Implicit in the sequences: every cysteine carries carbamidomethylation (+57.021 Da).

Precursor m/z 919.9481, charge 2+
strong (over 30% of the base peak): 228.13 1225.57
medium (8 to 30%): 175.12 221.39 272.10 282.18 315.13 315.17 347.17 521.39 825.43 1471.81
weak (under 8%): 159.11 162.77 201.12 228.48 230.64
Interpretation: ISVQADPSSEPNPAVGDR
Confidence in the match: 90%
Modified residues: none
Chemical formula: C76H123N23O30
Theoretical neutral mass: 1837.8806 Da
Error: +0.6 ppm
Intensity explained: 79%
Bonds covered: 5 of 17
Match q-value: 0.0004
Protein match: Transcriptional regulator, XRE family (Synpcc7942_1056, Q31PD3)
Species: Synechococcus elongatus
Neutral mass: 1837.882 Da
Order not fixed by the main ion series: I1-S2, V3-E10, P11-N12, P13-V15, G16-D17
Ion assignments:
b12	1225.57
int(VQ)	228.13
y3	347.17
y8	825.43
b3-H2O	282.18
int(QAD)	315.13
y1	175.12
int(SVQ)	315.17
b2	201.12

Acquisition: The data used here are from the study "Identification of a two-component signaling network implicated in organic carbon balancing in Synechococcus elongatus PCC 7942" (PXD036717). This sample is of Synechococcus elongatus PCC 7942 = FACHB-805 origin. The study looks for two-component signaling proteins in Synechococcus elongatus PCC 7942 that may sense sugar or energy status, using a strain engineered to export sucrose (CscB-SPS). Proximity labeling with APEX2 fused to RpaA, CikB, ManS or NblS mapped the protein interactors of each factor against the parent strain without the fusion. The runs here are combined search outputs for each bait-versus-control comparison. Recorded for this sample: strain: PCC 7942; material: cells; genotype: sucrose export strain (CscB-SPS); extract: streptavidin-enriched biotinylated proteins; comparison: ManS-APEX2 bait versus parent strain without fusion. The digest was prepared with trypsin. MS instrument: Q Exactive. These are deconvoluted peaks, so an ion of higher charge, the precursor included, can appear at its 1+ m/z.